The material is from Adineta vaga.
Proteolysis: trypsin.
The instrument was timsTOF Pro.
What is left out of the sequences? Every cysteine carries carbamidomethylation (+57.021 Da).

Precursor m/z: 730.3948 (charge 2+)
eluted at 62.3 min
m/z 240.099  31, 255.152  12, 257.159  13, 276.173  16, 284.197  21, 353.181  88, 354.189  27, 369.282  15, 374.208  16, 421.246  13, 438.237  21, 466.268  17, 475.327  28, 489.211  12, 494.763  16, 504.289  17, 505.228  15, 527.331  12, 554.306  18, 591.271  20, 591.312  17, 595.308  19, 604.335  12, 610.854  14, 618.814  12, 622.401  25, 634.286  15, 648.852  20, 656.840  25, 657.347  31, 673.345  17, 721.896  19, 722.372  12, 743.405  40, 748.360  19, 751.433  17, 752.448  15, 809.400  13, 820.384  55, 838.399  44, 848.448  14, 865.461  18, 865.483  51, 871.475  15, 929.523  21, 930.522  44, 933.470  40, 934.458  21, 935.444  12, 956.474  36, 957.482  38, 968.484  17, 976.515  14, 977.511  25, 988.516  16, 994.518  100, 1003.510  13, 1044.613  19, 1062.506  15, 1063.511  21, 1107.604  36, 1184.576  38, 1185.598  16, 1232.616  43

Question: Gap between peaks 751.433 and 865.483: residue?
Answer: The spacing comes out at 114.050. That corresponds to asparagine (N), residue mass 114.043.

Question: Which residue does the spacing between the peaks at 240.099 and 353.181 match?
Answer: The spacing comes out at 113.082. That corresponds to leucine or isoleucine (L/I), residue mass 113.084.

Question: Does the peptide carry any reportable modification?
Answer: Yes, as follows: cyclisation to pyroglutamate on the N-terminus.

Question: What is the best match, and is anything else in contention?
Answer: [-17.0265]-QQLLENEFSLKK
Estimated probability: 0.99

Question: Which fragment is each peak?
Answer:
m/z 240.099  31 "b2", 255.152  12 "unknown", 257.159  13 "unknown", 276.173  16 "unknown", 284.197  21 "unknown", 353.181  88 "b3", 354.189  27 "unknown", 369.282  15 "unknown", 374.208  16 "unknown", 421.246  13 "unknown", 438.237  21 "unknown", 466.268  17 "b4", 475.327  28 "y4", 489.211  12 "unknown", 494.763  16 "unknown", 504.289  17 "unknown", 505.228  15 "unknown", 527.331  12 "unknown", 554.306  18 "y9^2+", 591.271  20 "unknown", 591.312  17 "unknown", 595.308  19 "b5", 604.335  12 "unknown", 610.854  14 "y10^2+", 618.814  12 "unknown", 622.401  25 "y5", 634.286  15 "unknown", 648.852  20 "unknown", 656.840  25 "unknown", 657.347  31 "b11^2+", 673.345  17 "unknown", 721.896  19 "precursor-17^2+", 722.372  12 "unknown", 743.405  40 "unknown", 748.360  19 "unknown", 751.433  17 "y6", 752.448  15 "unknown", 809.400  13 "unknown", 820.384  55 "b7-18", 838.399  44 "b7", 848.448  14 "y7-17", 865.461  18 "unknown", 865.483  51 "y7", 871.475  15 "unknown", 929.523  21 "unknown", 930.522  44 "unknown", 933.470  40 "unknown", 934.458  21 "unknown", 935.444  12 "unknown", 956.474  36 "unknown", 957.482  38 "unknown", 968.484  17 "unknown", 976.515  14 "y8-18", 977.511  25 "y8-17", 988.516  16 "unknown", 994.518  100 "y8", 1003.510  13 "unknown", 1044.613  19 "unknown", 1062.506  15 "unknown", 1063.511  21 "unknown", 1107.604  36 "y9", 1184.576  38 "unknown", 1185.598  16 "b10", 1232.616  43 "unknown"

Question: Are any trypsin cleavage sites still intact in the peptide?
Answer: Cleavage was missed after K11, for a total of 1.

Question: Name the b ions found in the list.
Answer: b2, b3, b4, b5, b7, b10 and b11.

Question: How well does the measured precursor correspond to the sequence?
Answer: The error is +2.2 ppm, given a calculated m/z of 730.3932.